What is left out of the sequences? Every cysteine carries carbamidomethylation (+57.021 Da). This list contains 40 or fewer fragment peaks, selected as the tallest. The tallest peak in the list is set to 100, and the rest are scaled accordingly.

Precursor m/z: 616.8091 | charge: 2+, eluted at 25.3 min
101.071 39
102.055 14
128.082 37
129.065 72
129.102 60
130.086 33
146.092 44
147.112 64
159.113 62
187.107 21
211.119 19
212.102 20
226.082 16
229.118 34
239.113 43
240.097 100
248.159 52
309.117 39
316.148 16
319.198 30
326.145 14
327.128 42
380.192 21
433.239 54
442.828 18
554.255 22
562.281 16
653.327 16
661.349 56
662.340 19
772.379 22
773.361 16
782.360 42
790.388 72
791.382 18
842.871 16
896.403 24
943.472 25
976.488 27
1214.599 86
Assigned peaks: y1 (147.112) | y2 (248.159) | y3 (319.198) | y4 (433.239) | y5 (562.281) | y6 (661.349) | y7 (790.388) | y9 (976.488) | y1-H2O (129.102) | y1-NH3 (130.086) | y7-H2O (772.379) | y7-NH3 (773.361) | b2-H2O (239.113) | b2-NH3 (240.097) | b3-H2O (326.145) | b3-NH3 (327.128) | b5-H2O (554.255) | b6-H2O (653.327) | b7-H2O (782.360) | b8-H2O (896.403) | a1 (101.071) | SV-CO internal (159.113) | SV internal (187.107) | VE internal (229.118) | SVE internal (316.148) | immonium E (102.055)
Assignment: QQSVEVENATK
Chance of being right: 99%
Modifications: none | Chemical formula: C50H85N15O21 | Monoisotopic mass: 1231.6044 Da | Error: -0.6 ppm | Cleavages seen: 8 of 10 | Source protein: Uncharacterized protein (HMPREF9195_00429, A0AA87NTM1) | Residues: 595-605

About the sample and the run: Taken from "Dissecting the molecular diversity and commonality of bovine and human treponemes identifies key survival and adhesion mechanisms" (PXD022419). Experimental condition: material: cell pellet. Digest: trypsin. For these measurements the instrument was Q Exactive.